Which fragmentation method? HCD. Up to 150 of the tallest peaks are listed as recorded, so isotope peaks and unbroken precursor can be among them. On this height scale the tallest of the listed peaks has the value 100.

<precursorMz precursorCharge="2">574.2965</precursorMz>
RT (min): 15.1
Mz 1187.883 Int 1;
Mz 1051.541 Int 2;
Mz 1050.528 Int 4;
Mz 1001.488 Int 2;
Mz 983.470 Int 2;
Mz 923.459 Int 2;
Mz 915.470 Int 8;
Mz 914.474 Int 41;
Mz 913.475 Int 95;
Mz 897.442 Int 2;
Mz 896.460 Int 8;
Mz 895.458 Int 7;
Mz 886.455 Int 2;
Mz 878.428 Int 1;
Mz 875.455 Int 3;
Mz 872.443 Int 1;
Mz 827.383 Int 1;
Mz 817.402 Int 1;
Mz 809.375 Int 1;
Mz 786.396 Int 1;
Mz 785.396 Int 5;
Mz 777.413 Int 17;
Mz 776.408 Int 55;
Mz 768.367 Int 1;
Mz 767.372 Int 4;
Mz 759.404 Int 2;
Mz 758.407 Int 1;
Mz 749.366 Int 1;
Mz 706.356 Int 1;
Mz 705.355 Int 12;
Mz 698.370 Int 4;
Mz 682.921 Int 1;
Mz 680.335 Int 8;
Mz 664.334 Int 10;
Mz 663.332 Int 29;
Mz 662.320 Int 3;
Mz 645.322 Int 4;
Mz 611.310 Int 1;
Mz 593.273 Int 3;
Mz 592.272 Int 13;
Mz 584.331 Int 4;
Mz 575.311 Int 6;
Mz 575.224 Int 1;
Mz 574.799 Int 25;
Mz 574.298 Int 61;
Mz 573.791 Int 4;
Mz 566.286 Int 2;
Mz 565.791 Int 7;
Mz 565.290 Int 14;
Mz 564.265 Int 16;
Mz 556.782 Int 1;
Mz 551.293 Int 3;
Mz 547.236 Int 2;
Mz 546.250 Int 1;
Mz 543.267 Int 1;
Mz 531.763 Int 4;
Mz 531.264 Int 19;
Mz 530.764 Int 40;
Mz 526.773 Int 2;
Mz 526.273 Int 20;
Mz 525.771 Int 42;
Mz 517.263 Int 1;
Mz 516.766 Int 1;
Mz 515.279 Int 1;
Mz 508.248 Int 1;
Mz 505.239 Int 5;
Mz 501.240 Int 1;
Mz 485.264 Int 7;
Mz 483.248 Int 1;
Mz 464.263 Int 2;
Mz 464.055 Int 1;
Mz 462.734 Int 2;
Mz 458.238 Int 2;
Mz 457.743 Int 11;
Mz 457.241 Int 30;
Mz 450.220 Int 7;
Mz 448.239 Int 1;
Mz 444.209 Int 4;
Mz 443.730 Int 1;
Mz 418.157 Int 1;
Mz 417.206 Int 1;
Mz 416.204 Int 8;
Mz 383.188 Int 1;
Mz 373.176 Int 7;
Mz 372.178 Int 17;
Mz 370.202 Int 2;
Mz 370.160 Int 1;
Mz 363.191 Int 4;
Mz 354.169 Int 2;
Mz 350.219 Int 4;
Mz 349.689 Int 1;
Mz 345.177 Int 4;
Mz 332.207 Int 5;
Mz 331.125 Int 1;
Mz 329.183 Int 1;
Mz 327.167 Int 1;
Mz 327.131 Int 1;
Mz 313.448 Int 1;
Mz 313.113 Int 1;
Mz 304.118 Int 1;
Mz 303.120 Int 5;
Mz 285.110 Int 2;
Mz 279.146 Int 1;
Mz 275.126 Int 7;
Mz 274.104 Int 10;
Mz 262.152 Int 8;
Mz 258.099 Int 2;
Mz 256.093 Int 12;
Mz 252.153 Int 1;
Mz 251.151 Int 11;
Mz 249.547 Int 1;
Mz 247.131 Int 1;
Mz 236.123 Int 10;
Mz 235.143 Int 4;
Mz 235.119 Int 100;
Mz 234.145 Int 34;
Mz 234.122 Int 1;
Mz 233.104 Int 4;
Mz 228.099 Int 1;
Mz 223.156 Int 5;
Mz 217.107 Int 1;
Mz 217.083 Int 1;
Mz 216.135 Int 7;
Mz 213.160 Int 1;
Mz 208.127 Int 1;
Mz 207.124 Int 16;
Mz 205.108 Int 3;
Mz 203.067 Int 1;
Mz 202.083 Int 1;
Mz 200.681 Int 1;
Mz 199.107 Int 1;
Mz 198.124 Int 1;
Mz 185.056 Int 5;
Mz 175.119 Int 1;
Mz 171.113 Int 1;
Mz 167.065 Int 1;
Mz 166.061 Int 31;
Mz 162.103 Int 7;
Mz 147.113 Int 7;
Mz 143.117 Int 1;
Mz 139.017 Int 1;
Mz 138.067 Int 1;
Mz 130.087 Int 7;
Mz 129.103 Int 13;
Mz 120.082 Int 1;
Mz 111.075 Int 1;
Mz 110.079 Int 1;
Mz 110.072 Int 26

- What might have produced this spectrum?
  {"PHHLVNSESK": 0.99}

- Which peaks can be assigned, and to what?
  110.072 imm. H; 111.075 imm. H isotope; 129.103 y1-18; 130.087 y1-17; 147.113 y1; 202.083 NS internal; 207.124 a2; 208.127 a2 isotope; 213.160 LV internal; 216.135 y2-18; 217.083 SE internal; 217.107 b2-18; 223.156 HL-28 internal; 234.145 y2; 235.119 b2; 236.123 b2 isotope; 247.131 HH-28 internal; 251.151 HL internal; 252.153 HL internal isotope; 275.126 HH internal; 313.113 NSE-18 internal; 331.125 NSE internal; 345.177 y3-18; 349.689 b6^2; 350.219 HLV internal; 354.169 b3-18; 363.191 y3; 372.178 b3; 418.157 NSES internal; 448.239 y8-18^2; 450.220 y4; 457.241 y8^2; 457.743 y8^2 isotope; 464.263 HLVN internal; 485.264 b4; 501.240 b9^2; 516.766 y9-18^2; 517.263 y9-17^2; 525.771 y9^2; 526.273 y9^2 isotope; 526.773 y9^2 2nd isotope; 546.250 y5-18; 547.236 y5-17; 564.265 y5; 565.290 precursor-18^2; 565.791 precursor-18^2 isotope; 574.298 precursor^2; 574.799 precursor^2 isotope; 584.331 b5; 645.322 y6-18; 663.332 y6; 664.334 y6 isotope; 698.370 b6; 758.407 y7-18; 776.408 y7; 777.413 y7 isotope; 895.458 y8-18; 896.460 y8-18 isotope; 913.475 y8; 914.474 y8 isotope; 915.470 y8 2nd isotope; 983.470 b9-18; 1001.488 b9; 1050.528 y9; 1051.541 y9 isotope

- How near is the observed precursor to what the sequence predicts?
  With a calculated m/z of 574.2964, the error comes to +0.2 ppm.

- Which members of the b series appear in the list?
  b2, b3, b4, b5, b6 and b9.

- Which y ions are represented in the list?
  y1, y2, y3, y4, y5, y6, y7, y8 and y9.

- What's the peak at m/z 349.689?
  The m/z 349.689 peak is b6^2, meaning the first 6 residues (PHHLVN), charge 2+.